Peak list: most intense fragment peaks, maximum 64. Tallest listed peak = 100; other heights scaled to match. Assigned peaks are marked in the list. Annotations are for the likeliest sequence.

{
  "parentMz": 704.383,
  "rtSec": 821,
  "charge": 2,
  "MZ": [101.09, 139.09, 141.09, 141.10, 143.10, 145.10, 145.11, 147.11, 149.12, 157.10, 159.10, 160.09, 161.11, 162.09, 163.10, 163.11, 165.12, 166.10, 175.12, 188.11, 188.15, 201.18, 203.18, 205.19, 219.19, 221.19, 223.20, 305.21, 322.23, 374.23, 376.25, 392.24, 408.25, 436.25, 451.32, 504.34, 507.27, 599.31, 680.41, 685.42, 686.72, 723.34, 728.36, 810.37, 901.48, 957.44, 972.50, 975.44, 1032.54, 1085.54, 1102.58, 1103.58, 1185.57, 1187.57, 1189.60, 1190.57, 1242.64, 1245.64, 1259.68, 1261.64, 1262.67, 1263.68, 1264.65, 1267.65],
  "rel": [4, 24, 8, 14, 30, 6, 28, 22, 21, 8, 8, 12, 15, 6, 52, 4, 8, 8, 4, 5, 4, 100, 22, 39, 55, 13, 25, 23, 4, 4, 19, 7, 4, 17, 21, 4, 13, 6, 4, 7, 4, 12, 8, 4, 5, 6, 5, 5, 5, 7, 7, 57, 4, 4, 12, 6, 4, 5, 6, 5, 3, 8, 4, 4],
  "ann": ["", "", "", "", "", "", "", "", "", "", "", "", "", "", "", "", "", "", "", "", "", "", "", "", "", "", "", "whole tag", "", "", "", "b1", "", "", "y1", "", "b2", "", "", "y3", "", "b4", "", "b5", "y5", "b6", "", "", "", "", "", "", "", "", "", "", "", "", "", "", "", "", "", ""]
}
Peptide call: (+304.21)-SDTDSFK(+304.21)
Est. probability: 90%
Mods: an iTRAQ 8-plex tag on the N-terminus and an iTRAQ 8-plex tag on K7
Explained intensity: 11%
Taxon: Acanthochromis polyacanthus
Neutral mass: 1406.751 Da
Order not fixed by the main ion series: T3-D4

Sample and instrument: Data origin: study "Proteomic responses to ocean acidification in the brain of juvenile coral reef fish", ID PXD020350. Sample origin: Acanthochromis polyacanthus. Conditions of this sample: material: whole brain; time: juvenile, 5 weeks old; extract: protein, tryptic peptides, SCX fractionated; mixed channels: control and elevated CO2 (short-term, long-term, inter-generational) for sensitive and tolerant parental phenotypes. The proteins underwent trypsin digestion. The mass spectrometer used for acquisition was Q Exactive HF.